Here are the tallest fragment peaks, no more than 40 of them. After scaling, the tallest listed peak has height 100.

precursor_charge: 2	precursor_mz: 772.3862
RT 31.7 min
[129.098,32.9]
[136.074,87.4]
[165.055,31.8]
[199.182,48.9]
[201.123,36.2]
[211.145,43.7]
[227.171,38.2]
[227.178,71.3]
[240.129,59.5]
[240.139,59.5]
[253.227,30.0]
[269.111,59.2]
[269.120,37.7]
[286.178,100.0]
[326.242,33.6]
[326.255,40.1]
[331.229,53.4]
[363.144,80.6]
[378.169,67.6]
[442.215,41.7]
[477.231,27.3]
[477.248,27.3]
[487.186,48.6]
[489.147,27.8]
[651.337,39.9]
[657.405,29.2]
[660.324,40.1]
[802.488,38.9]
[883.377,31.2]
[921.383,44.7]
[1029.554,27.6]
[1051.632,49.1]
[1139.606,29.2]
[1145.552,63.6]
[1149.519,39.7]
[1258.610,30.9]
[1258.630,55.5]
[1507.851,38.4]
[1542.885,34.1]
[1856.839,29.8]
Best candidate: IIVVYDVTDQESY (0.90)
Mods: none; Error: +8.1 ppm; Matched intensity: 27%; Backbone bonds with an ion: 4 of 12; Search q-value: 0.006; Species: Homo sapiens
Annotation:
269.111: y2
227.178: b2
326.242: b3
802.488: b7
1258.630: b11-NH3
199.182: a2
378.169: VYD internal
477.231: VVYD internal
136.074: immonium Y

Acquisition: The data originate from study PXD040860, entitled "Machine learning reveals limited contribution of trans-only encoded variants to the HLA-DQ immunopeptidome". Sample: Homo sapiens. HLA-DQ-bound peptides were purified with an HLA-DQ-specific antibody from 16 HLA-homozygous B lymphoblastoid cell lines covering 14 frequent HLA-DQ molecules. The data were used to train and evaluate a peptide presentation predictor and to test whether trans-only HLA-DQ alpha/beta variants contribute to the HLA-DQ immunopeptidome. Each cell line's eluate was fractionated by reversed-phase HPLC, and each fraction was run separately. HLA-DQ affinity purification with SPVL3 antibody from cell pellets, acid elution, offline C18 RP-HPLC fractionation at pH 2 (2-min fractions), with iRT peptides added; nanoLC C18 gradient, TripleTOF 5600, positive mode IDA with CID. The sample: run type: fraction series; strain: IHW09063; material: HLA-homozygous B lymphoblastoid cells; medium: RPMI with 15% fetal bovine serum and sodium pyruvate; extract: HLA-DQ-bound peptides (SPVL3 antibody affinity eluate); fraction: RP-HPLC fraction 23. No protease was used to prepare these peptides. Data acquired on TripleTOF 5600.